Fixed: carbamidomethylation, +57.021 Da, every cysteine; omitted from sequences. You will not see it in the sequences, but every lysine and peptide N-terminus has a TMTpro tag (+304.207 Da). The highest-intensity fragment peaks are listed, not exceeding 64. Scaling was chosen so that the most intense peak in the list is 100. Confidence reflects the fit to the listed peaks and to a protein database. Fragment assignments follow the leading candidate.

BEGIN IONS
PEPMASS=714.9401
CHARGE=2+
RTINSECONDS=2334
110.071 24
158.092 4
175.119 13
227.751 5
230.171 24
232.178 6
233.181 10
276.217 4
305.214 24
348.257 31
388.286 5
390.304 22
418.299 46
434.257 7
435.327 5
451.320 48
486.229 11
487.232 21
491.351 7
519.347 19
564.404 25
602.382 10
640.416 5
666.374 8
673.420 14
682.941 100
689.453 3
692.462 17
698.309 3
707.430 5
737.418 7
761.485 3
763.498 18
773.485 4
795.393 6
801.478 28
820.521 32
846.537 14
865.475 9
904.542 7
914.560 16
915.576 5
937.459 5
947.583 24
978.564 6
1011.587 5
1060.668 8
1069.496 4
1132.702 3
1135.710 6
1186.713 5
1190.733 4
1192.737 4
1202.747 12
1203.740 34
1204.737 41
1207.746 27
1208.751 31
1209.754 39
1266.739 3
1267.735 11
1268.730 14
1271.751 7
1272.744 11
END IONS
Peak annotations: intact tag at 305.214, a1 at 390.304, b1 at 418.299, y1 at 451.320, a2 at 491.351, b2 at 519.347, y2 at 564.404, b3-CH4SO at 602.382, b4-CH4SO at 673.420, precursor-CH4SO++ at 682.941, y3 at 692.462, b4 at 737.418, y4 at 763.498, b5-CH4SO at 801.478, y5-CH4SO at 846.537, b5 at 865.475, b6-CH4SO at 914.560, y6-CH4SO at 947.583, b6 at 978.564, y6 at 1011.587
Interpretation: LTM[+15.9949]AQLK, probability 99%
Chemical formula: C51[13C]14H115N11[15N]4O17S
Monoisotopic mass: 1427.8667 Da
Explained intensity: 47%
Bond coverage: 6 of 6
Source protein: Signal recognition particle subunit SRP72 (SRP72, O76094)
Residues: 377-383
Organism: Homo sapiens
Neutral mass: 1427.866 Da
Stretches of unproven order: none

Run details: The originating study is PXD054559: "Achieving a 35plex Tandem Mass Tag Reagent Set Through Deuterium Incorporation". The sample originates from Homo sapiens. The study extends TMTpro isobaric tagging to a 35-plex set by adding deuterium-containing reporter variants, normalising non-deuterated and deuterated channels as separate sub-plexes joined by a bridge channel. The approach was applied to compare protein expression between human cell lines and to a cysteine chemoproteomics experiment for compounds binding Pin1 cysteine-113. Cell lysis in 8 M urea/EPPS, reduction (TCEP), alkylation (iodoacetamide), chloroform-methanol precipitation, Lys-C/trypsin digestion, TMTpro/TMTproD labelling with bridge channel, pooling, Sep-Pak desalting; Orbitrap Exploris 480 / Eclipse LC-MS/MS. Conditions of this sample: material: cells. Enzymatic digestion was performed using trypsin. Fragmentation was done with HCD.